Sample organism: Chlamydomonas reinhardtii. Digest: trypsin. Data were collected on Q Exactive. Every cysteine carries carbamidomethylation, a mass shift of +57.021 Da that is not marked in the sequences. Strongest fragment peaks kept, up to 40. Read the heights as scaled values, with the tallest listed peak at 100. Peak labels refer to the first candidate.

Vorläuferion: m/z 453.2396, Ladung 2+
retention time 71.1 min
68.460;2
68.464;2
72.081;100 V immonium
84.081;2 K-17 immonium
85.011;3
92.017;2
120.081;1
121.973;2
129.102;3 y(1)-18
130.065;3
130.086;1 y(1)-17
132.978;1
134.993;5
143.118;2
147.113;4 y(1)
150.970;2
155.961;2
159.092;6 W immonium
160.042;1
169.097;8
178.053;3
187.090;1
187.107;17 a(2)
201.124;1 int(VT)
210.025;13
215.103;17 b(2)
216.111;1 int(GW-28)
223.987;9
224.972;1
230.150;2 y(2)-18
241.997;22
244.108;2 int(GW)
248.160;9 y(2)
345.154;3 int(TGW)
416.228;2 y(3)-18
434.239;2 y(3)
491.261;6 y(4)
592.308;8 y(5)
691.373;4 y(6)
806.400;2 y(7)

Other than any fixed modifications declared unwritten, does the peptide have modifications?
No modification to report.

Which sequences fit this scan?
VDVTGWTK
Confidence: 99%